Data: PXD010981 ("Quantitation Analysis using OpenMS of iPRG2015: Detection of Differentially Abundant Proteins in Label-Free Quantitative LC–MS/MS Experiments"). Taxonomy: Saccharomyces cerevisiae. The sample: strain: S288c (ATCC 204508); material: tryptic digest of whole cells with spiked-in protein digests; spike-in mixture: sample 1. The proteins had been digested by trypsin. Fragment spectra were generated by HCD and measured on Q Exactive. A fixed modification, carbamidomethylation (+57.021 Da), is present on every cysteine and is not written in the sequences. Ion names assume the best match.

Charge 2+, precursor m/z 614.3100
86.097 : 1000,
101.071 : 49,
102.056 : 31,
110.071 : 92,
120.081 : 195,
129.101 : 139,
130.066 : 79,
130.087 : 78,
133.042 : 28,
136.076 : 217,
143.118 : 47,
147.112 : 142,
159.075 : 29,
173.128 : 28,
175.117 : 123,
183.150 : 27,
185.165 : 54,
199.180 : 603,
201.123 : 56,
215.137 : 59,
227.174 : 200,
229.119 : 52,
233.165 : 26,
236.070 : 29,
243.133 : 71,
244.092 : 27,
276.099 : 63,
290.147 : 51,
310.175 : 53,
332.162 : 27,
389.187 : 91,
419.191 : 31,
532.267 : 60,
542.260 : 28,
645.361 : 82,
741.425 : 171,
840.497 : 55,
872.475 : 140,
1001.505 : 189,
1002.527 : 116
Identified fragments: 147.112 y1 +K | 310.175 y2 +Y | 542.260 y4 +TM | 227.174 b2 +LL | 129.101 y1-H2O | 130.087 y1-NH3 | 199.180 a2 | 201.123 internal LD-CO | 215.137 internal LT | 229.119 internal LD | 86.097 Imm-L/I | 133.042 Imm-C(cam) | 136.076 Imm-Y
Suggested sequence: LLDACLTMYK
Confidence: fairly confident
Runners-up: none
Mods: only the fixed ones
Formula: C54H90N12O16S2
Error: +1.2 ppm
Bonds covered: 4 of 9
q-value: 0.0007
Protein: Ubiquitin carboxyl-terminal hydrolase 3 (UBP3, Q01477)
Organism: Saccharomyces cerevisiae